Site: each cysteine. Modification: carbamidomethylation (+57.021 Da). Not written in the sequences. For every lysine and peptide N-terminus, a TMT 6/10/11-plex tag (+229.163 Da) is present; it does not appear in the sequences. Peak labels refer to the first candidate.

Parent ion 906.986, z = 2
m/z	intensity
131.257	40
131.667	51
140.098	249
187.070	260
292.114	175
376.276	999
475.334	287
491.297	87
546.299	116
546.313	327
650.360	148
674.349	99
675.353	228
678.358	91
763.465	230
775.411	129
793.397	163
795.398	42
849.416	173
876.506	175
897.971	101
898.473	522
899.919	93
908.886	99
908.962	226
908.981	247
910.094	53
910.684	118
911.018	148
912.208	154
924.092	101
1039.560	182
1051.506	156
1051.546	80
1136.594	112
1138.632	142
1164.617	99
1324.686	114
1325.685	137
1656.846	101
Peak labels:
mz,ion
376.276,y1 +K
491.297,y2 +D
876.506,y6
1039.560,y7 +Y
1138.632,y8 +V
1324.686,y10 +GE
546.313,b4
675.353,b5 +E
1051.506,b8 +VYN
1164.617,b9 +I
897.971,p-18^2+
898.473,p-17^2+
187.070,int(GE)
1325.685,y10 M+1
Candidates:
1. GTTGEVYNIGTDK | 0.99
Mods: only the fixed ones | Formula: C73[13C]8H131N17[15N]2O27 | Monoisotopic mass: 1811.9671 Da | Matched intensity: 50% | Cleavages seen: 9 of 12 | Observed mass: 1811.957 Da | Stretches of unproven order: G1-T3, G10-T11

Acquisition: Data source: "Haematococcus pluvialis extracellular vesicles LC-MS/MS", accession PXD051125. Recorded for this sample: organism: Haematococcus pluvialis; material: extracellular vesicles from culture medium; treatment: high light (350 µmol/m2/s) and sodium acetate (45 mM) stress; extract: exosome protein extraction kit, tryptic peptides; method: TMT labelling, HPLC fractionation, LC-MS/MS. Enzymatic digestion was performed using trypsin.